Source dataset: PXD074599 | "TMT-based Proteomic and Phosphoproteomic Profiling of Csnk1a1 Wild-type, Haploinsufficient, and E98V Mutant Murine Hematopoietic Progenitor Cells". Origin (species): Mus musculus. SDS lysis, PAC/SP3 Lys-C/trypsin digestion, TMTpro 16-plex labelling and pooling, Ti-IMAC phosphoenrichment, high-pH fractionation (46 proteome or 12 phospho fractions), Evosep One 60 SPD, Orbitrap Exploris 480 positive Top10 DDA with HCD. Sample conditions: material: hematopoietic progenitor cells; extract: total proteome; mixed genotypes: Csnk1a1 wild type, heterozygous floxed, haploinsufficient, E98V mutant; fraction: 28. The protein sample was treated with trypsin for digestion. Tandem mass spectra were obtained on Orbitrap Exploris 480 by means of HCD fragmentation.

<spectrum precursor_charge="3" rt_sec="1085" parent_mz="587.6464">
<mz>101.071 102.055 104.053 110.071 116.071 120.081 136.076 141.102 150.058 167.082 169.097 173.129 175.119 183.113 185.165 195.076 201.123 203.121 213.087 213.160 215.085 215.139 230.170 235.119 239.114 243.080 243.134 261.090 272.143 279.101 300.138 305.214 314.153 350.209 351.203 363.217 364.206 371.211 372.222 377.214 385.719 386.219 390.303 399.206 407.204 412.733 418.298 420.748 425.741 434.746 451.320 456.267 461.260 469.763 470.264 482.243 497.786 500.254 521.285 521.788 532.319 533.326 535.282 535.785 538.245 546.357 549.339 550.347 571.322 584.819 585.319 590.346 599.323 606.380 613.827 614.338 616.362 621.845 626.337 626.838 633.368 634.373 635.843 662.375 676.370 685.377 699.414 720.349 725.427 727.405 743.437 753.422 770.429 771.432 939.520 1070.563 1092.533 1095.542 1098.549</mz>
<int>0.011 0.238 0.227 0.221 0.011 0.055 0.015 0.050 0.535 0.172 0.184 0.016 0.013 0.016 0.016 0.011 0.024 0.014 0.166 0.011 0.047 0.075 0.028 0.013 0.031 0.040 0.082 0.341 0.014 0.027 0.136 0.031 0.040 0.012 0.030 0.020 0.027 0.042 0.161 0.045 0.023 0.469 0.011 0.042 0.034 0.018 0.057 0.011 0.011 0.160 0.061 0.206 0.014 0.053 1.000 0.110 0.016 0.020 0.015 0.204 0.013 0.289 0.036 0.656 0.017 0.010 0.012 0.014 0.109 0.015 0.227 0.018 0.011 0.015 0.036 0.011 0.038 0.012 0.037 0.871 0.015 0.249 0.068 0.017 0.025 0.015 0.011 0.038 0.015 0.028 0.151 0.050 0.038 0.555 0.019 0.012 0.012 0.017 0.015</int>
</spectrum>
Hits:
* (tmtpro)-LDTHPAMVTVLEM [very high, 99%]
Mods: a TMTpro tag on the N-terminus | Formula: C71[13C]7H130N16[15N]2O23S2 | Share of listed intensity explained: 77% | Bonds covered: 12 of 12 | Protein match: Heat shock protein 75 kDa, mitochondrial (Trap1, Q9CQN1) | Residues: 605-617 | Taxon: Mus musculus
Fragment ions:
ion	m/z
Imm-E	102.06
Imm-M	104.05
Imm-H	110.07
internal PA-CO	141.10
y1	150.06
internal PA	169.10
internal VT-CO	173.13
internal VT-H2O	183.11
internal VL-CO	185.17
internal VT	201.12
internal VL	213.16
internal LE-CO	215.14
internal HP	235.12
internal TH	239.11
internal LE	243.13
y2-H2O	261.09
y2	279.10
internal PAM	300.14
tag ion	305.21
b4-H2O++	377.21
b4++	386.22
a1	390.30
internal PAMV	399.21
internal THPA	407.20
b1	418.30
b5-H2O++	425.74
b5++	434.75
b6-H2O++	461.26
b6++	470.26
internal PAMVT	500.25
b2	533.33
b7++	535.79
b8++	585.32
internal PAMVTV	599.32
a3	606.38
b3-H2O	616.36
b9-H2O++	626.84
b3	634.37
b9++	635.84
b10-H2O++	676.37
b10++	685.38
a4	743.44
b4-H2O	753.42
b4	771.43
b6	939.52
b7	1070.56